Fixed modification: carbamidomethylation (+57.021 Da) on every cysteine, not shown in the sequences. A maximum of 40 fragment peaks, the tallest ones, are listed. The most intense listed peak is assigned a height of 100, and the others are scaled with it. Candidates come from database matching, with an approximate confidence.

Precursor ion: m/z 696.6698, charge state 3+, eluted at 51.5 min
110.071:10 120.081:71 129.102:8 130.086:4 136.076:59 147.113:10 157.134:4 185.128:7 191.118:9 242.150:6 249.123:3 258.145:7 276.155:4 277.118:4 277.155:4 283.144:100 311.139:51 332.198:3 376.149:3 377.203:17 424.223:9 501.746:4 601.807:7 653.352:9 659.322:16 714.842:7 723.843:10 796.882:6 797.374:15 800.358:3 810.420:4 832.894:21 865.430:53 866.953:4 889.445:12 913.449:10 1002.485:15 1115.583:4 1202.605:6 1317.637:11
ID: FYLAFEN(deam)SLHPDYITEK - 99%
Modifications: deamidation on N7; Chemical formula: C99H138N20O30; Calculated monoisotopic mass: 2086.9888 Da; Explained intensity: 93%; Backbone bonds with an ion: 13 of 16
Ions assigned: y1 147.113 | y2 276.155 | y3 377.203 | y5 653.352 | y7 865.430 | y8 1002.485 | y8++ 501.746 | y9 1115.583 | y10 1202.605 | y10++ 601.807 | y11 1317.637 | y11++ 659.322 | y12++ 723.843 | y13++ 797.374 | y14++ 832.894 | y15++ 889.445 | b2 311.139 | b3 424.223 | y1-H2O 129.102 | y1-NH3 130.086 | y2-H2O 258.145 | y12-H2O++ 714.842 | a2 283.144 | LA-CO internal 157.134 | LA internal 185.128 | FE-CO internal 249.123 | FE internal 277.118 | YL internal 277.155 | LAF internal 332.198 | PDY internal 376.149 | imm. H 110.071 | imm. F 120.081 | imm. Y 136.076

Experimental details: Sampled organism(s): Homo sapiens. The sample was digested using trypsin. Fragmentation used: HCD.